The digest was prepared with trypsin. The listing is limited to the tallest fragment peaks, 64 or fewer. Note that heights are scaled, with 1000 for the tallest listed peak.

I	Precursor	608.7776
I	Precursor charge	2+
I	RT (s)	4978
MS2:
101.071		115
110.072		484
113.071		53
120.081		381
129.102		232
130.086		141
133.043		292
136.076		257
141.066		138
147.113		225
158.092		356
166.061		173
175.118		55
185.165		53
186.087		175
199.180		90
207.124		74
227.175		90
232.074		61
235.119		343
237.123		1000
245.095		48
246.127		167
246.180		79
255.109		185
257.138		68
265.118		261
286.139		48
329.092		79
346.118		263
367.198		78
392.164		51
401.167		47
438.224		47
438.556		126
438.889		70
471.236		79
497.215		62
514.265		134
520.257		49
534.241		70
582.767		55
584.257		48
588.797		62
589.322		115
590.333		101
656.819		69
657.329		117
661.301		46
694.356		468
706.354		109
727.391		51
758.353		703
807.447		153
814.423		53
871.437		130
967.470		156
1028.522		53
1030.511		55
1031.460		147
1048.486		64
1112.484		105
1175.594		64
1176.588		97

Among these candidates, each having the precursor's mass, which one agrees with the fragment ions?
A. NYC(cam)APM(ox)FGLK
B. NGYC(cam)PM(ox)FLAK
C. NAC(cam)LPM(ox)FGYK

The answer is NAC(cam)LPM(ox)FGYK, option C. Series b and y, matched ions: 1 for A, 1 for B and 9 for C.

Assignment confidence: 99%
Peaks accounted for: 120.081 Imm-F; 129.102 y1-H2O; 130.086 y1-NH3; 133.043 Imm-C(cam); 136.076 Imm-Y; 147.113 y1; 158.092 a2; 186.087 b2; 329.092 b3-NH3; 346.118 b3; 367.198 y3; 392.164 internal PM(ox)F; 514.265 y4; 661.301 y5; 694.356 y6-CH4SO; 758.353 y6; 871.437 y7; 967.470 y8-CH4SO; 1031.460 y8